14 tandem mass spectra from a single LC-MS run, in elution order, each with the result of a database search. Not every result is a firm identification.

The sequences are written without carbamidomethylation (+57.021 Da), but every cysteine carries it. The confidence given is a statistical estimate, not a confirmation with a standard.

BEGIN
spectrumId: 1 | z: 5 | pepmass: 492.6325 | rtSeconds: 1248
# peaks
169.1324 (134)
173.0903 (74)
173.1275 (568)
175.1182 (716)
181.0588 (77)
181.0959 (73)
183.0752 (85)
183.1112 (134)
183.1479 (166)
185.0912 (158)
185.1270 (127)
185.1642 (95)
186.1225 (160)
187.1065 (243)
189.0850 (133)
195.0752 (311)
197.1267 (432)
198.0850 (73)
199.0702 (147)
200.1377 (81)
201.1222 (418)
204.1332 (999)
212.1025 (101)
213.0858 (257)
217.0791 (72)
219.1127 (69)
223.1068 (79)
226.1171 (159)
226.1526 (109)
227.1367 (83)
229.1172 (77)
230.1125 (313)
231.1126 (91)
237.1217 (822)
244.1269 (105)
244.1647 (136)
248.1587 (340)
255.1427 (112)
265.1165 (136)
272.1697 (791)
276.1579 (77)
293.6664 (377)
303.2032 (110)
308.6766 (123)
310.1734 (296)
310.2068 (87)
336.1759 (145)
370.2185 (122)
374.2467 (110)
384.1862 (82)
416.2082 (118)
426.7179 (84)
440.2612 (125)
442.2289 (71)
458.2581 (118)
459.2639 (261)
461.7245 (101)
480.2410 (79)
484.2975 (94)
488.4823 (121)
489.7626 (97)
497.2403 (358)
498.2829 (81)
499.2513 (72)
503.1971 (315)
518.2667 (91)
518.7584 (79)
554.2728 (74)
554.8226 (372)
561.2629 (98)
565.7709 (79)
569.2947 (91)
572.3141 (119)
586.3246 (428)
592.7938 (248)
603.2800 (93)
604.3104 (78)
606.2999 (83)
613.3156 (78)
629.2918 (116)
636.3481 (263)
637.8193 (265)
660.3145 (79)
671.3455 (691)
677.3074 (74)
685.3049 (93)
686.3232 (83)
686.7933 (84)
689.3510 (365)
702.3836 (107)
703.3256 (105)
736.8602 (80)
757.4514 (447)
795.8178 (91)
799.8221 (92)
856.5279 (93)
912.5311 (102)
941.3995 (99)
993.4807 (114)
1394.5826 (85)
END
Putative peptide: unknown

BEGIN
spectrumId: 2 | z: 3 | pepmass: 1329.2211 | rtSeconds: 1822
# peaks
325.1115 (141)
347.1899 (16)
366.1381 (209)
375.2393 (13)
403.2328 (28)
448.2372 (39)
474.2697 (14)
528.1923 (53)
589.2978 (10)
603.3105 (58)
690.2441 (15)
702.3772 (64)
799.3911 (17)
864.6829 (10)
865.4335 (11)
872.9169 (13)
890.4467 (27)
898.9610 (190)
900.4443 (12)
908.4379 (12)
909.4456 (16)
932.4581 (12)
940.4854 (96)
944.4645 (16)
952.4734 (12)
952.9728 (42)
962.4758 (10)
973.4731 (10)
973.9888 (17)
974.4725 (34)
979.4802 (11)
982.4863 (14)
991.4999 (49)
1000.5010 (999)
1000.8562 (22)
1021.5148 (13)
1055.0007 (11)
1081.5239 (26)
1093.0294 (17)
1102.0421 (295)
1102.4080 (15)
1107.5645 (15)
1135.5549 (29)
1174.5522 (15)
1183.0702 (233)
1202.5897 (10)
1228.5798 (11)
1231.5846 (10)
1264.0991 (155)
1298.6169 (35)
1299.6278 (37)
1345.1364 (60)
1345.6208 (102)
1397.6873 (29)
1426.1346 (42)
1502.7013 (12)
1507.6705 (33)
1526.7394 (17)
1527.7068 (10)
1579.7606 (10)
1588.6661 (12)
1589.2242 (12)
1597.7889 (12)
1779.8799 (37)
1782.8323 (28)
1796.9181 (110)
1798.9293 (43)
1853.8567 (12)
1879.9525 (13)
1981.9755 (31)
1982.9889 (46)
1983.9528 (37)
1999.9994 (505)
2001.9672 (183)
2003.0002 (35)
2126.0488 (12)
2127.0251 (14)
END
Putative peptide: none found

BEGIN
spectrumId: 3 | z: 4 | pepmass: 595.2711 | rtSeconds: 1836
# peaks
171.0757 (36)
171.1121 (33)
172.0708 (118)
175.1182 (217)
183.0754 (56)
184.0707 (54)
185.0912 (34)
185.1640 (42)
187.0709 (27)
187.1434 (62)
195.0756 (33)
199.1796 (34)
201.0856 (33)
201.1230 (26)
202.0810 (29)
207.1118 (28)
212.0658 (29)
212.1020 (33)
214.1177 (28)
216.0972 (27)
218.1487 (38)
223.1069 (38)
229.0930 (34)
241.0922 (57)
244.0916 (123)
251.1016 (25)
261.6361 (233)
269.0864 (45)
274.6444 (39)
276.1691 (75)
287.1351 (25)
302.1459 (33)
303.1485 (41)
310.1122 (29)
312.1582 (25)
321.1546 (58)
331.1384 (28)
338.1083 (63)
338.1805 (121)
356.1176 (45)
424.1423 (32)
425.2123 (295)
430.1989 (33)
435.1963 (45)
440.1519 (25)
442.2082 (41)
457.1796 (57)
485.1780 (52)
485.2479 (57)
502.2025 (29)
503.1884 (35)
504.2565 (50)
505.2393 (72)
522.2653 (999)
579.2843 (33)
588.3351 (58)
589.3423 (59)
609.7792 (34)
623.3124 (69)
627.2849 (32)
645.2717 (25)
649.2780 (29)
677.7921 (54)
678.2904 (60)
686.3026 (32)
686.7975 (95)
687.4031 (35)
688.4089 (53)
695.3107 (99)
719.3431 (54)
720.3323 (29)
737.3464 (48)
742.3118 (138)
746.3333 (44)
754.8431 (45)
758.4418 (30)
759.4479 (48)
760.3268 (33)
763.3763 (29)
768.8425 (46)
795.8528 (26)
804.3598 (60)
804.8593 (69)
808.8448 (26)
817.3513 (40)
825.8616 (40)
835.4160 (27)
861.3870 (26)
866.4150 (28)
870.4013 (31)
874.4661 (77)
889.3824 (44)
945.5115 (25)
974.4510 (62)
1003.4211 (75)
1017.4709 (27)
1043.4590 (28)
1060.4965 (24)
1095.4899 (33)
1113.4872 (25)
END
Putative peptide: no peptide assigned

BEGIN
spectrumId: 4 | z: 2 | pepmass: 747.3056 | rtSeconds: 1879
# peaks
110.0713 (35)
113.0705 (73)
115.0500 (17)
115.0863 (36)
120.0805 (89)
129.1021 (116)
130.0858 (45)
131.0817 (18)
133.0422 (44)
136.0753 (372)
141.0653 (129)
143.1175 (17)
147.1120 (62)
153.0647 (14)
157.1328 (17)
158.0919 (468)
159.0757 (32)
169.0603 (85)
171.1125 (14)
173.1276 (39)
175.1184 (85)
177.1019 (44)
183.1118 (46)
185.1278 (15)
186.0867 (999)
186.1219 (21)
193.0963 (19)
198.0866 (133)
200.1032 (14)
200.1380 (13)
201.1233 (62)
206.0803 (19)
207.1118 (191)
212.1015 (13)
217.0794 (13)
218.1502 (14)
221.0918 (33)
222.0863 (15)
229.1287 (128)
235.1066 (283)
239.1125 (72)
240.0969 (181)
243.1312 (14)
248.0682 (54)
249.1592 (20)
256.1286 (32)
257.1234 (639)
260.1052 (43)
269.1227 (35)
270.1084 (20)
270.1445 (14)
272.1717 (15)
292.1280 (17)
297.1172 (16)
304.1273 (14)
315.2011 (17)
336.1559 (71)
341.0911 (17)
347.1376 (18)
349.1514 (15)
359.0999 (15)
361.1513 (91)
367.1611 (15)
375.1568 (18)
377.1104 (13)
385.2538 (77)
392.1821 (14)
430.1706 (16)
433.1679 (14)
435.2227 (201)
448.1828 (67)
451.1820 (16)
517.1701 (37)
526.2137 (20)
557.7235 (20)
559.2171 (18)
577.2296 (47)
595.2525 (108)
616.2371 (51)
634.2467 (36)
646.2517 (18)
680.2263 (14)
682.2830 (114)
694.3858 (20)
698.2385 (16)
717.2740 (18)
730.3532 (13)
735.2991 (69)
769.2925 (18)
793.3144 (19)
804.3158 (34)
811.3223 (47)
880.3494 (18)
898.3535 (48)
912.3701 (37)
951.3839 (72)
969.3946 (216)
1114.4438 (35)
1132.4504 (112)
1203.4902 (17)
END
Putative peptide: unassigned

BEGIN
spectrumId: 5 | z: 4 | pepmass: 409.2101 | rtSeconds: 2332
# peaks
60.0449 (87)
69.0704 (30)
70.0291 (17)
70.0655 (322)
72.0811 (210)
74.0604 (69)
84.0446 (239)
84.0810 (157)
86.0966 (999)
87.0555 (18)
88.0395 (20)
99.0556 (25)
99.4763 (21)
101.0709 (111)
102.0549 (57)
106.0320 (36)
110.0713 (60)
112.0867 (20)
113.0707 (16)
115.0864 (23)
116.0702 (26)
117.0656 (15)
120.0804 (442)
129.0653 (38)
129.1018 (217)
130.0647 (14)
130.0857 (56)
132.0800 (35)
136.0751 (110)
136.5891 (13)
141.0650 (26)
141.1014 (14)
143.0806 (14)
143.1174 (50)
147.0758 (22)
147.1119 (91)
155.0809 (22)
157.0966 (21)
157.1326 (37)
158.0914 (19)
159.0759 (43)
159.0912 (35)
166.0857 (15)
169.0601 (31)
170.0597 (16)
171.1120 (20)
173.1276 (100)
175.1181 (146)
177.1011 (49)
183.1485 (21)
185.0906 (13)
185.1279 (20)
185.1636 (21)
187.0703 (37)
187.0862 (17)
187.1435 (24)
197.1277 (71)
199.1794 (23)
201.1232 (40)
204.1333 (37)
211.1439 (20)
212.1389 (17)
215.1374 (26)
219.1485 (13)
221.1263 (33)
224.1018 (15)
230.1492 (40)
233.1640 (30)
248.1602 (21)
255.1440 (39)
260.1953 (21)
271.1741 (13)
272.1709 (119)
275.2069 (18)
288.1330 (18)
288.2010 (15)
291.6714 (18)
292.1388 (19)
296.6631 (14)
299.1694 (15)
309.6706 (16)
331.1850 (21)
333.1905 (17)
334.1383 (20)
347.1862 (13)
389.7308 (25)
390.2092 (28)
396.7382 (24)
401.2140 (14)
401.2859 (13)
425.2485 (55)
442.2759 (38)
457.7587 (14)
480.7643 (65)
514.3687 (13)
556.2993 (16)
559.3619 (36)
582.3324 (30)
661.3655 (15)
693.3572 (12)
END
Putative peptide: none found

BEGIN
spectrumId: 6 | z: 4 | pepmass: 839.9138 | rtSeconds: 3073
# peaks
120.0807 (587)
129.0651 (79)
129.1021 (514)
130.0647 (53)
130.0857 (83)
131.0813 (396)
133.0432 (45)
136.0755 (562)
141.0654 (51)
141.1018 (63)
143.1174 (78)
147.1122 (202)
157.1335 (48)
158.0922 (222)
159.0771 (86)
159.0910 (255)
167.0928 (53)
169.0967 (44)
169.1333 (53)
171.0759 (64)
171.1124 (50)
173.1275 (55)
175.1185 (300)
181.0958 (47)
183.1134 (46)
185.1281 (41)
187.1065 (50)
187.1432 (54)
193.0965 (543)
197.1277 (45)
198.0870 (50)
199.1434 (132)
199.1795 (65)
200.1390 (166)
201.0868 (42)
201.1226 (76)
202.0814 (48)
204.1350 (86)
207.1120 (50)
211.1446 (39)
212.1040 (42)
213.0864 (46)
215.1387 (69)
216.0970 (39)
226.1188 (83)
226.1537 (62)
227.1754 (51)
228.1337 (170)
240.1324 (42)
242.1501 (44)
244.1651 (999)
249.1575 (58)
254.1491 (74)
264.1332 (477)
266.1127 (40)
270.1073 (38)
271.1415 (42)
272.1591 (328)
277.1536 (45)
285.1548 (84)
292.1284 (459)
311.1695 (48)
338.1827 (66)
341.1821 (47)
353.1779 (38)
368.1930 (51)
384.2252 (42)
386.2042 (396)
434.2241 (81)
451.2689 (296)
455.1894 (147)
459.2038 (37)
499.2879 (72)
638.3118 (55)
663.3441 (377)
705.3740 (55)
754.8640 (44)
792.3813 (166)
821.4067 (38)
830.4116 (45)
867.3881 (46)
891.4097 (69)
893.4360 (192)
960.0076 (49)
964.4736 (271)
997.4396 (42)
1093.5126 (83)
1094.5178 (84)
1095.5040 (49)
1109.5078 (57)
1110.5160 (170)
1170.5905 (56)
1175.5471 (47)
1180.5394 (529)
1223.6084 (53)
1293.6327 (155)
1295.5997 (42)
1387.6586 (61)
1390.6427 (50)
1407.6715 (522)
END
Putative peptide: none found

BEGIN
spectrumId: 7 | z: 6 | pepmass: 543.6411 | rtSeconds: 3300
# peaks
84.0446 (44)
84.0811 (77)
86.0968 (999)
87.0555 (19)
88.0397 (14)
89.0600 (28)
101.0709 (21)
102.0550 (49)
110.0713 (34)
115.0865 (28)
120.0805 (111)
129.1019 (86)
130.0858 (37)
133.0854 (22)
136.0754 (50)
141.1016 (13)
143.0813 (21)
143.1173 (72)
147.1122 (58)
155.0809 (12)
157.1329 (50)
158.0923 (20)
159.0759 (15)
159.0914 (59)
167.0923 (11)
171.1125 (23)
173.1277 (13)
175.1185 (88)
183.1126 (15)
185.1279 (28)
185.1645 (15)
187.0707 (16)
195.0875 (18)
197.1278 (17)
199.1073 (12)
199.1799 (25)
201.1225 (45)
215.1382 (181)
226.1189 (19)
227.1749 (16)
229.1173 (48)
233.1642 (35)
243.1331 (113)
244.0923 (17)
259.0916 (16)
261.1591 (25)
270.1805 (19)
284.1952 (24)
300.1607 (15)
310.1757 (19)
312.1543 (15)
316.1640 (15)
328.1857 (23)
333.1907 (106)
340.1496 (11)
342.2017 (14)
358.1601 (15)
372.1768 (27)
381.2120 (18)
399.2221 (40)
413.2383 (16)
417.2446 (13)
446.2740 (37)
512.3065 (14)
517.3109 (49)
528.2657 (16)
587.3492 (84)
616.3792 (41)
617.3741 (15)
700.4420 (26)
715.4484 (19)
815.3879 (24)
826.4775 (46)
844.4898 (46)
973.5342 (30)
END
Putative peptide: unidentified

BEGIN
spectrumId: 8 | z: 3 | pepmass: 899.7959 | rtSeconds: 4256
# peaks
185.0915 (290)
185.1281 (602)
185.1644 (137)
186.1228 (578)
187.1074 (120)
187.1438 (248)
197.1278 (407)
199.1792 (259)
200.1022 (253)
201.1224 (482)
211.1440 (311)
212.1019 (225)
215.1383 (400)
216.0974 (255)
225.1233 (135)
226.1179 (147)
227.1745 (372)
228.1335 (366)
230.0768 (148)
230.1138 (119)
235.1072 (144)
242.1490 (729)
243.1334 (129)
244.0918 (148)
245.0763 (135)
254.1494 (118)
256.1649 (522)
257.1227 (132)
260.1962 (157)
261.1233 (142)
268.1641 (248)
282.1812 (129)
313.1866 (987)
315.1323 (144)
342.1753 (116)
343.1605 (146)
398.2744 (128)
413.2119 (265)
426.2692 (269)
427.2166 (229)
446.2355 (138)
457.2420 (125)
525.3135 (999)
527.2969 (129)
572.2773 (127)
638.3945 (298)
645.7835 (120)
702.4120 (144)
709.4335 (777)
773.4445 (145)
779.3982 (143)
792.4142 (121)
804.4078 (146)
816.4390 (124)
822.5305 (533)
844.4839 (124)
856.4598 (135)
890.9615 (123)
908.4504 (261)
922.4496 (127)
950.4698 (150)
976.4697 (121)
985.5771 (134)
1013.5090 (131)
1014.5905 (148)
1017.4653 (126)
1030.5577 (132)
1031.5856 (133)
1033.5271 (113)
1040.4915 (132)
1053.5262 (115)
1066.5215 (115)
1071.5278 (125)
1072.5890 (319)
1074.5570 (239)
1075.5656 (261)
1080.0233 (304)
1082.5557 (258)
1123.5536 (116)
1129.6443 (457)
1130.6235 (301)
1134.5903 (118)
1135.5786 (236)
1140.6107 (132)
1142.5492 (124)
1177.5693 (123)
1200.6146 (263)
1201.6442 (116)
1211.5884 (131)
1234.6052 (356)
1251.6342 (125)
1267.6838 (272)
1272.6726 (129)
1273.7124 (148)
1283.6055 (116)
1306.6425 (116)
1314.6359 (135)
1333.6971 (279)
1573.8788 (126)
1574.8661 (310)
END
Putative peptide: no peptide assigned

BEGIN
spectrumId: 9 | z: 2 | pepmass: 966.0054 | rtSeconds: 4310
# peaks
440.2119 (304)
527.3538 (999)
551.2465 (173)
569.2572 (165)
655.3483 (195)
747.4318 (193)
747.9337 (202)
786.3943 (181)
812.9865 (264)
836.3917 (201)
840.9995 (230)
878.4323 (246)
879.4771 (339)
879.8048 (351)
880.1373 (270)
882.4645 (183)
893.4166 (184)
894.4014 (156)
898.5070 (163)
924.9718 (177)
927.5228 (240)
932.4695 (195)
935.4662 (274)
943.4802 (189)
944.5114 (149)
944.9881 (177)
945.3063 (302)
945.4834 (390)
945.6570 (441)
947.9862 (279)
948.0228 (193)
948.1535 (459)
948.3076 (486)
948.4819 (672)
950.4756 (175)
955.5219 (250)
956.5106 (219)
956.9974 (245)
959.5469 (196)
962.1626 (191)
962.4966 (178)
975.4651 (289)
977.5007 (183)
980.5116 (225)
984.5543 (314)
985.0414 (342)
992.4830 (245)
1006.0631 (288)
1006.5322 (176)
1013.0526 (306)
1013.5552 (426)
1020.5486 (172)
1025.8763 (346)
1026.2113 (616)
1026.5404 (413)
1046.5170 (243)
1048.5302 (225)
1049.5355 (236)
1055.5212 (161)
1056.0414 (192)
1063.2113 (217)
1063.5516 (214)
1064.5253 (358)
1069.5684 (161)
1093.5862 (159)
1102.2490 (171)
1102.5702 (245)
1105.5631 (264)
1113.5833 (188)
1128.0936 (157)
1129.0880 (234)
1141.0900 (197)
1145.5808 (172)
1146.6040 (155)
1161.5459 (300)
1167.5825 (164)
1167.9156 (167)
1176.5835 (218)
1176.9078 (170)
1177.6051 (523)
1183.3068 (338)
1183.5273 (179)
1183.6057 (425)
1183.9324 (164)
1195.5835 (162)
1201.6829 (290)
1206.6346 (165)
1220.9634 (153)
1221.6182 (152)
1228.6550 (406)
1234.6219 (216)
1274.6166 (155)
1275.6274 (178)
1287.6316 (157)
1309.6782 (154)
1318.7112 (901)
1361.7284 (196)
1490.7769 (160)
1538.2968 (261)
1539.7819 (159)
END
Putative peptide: unassigned

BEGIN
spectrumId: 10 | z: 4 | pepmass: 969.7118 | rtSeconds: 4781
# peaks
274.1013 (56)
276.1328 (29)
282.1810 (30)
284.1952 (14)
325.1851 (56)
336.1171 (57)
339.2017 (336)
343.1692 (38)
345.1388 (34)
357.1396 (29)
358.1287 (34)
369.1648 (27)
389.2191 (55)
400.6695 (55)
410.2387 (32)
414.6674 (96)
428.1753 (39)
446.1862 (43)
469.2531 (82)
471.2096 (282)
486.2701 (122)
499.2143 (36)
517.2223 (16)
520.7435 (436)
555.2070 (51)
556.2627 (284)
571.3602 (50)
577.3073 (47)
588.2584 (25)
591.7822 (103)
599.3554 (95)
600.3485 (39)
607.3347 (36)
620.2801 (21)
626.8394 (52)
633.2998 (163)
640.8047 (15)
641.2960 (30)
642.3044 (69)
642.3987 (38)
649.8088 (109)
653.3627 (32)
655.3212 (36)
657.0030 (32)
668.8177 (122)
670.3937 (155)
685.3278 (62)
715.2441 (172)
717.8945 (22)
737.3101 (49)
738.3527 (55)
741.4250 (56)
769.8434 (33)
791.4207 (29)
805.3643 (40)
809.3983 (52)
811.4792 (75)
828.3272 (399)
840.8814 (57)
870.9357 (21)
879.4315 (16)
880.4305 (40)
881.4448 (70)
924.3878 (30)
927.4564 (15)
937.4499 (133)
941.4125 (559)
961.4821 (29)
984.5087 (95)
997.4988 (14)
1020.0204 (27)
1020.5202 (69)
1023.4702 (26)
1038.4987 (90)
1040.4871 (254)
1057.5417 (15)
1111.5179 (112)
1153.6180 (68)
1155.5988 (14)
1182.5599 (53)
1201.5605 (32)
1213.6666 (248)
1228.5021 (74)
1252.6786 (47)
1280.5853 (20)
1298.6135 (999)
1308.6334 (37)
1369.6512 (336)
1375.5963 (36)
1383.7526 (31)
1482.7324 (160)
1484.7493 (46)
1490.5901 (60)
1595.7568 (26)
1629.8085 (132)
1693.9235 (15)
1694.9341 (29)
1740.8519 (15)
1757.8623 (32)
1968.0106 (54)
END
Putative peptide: unidentified

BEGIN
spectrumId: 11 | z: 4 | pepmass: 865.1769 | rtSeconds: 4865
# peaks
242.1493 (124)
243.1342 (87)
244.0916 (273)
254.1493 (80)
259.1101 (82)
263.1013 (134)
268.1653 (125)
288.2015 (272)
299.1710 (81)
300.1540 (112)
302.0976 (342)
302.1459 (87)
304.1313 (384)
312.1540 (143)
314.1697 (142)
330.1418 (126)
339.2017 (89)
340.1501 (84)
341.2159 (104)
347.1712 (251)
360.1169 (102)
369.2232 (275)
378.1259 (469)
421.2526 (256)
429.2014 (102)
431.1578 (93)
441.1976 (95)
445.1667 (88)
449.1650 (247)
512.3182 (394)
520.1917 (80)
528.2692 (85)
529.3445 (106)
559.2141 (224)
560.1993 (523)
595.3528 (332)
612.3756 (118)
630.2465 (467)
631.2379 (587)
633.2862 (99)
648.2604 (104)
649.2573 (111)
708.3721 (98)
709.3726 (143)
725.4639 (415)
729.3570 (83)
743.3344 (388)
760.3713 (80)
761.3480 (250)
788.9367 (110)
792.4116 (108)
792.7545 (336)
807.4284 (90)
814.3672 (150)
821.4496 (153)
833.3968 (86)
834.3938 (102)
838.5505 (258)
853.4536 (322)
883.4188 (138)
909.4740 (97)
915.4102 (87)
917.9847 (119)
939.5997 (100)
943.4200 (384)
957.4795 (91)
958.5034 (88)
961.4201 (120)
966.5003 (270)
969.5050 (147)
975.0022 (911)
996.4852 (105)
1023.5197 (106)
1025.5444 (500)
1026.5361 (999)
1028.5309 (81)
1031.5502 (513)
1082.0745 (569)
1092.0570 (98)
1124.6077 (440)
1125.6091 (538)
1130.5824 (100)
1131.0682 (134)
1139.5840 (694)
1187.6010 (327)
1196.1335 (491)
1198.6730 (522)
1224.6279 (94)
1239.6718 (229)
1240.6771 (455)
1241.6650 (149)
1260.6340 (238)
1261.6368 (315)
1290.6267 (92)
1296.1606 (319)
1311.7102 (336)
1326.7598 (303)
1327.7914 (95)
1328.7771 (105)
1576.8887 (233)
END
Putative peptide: unknown
Part of the spectrum fits: TAM(ox)LAVVGFIATDFVR/2 at m/z 863.96, with 421.25 y3, 708.37 y6, 821.45 y7, 1025.54 y9, 1124.61 y10

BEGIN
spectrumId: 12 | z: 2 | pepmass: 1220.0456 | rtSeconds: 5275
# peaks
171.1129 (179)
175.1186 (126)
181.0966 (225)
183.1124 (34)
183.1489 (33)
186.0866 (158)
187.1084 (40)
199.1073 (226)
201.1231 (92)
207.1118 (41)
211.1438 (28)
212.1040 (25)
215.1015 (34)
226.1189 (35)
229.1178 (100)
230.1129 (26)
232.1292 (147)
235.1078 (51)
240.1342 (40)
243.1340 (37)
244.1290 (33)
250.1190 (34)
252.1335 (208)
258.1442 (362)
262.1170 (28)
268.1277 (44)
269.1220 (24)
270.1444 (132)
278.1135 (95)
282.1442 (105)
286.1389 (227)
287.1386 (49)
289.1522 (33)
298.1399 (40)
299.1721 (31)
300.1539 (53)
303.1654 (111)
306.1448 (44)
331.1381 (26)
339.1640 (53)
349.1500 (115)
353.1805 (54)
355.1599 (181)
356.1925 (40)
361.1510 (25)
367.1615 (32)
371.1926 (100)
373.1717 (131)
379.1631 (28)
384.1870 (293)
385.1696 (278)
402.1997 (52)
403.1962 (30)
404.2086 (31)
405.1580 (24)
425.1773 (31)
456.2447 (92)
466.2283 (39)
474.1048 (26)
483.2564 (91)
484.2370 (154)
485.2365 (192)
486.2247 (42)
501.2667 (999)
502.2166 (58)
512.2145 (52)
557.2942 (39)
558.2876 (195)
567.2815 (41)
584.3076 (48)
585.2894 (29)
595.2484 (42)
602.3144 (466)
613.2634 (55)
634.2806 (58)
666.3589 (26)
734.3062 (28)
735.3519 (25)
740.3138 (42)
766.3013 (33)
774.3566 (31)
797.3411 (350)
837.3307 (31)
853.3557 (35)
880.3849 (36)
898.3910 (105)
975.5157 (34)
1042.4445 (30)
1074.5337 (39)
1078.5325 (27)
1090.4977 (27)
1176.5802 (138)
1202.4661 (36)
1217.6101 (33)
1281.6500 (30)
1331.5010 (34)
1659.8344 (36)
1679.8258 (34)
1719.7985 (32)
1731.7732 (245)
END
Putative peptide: none found

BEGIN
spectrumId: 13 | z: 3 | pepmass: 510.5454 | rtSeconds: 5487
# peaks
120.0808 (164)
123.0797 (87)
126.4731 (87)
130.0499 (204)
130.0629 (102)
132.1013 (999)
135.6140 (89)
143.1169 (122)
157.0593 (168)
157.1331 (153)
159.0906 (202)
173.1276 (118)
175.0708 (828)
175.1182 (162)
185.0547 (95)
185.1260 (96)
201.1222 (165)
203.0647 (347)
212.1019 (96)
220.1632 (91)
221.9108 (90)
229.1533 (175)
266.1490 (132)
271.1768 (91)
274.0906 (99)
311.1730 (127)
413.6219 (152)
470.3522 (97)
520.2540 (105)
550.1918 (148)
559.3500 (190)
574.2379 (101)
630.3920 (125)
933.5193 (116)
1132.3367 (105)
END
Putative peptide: unassigned

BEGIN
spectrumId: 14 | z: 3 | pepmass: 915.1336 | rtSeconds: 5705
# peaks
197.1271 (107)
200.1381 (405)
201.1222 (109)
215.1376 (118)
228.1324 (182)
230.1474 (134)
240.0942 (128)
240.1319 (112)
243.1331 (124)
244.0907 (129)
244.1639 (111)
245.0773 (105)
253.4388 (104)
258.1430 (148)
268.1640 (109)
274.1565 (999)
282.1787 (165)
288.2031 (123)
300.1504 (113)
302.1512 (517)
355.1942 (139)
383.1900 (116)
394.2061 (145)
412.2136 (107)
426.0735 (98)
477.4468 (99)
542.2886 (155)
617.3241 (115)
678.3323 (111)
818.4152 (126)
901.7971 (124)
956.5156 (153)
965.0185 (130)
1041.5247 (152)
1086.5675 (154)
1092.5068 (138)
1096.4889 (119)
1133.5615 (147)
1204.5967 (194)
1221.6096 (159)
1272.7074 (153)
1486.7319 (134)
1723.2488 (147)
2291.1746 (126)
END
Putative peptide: no reliable match

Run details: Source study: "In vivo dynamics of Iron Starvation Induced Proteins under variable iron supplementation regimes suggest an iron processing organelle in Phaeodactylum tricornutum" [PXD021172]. The sample was taken from Phaeodactylum tricornutum. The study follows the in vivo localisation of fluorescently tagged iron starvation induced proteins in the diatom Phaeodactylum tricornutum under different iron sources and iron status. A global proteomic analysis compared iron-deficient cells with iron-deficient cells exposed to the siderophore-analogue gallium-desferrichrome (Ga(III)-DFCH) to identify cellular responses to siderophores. The sample: material: cells. Protein digestion was performed with trypsin. The mass spectrometer was Q Exactive Plus.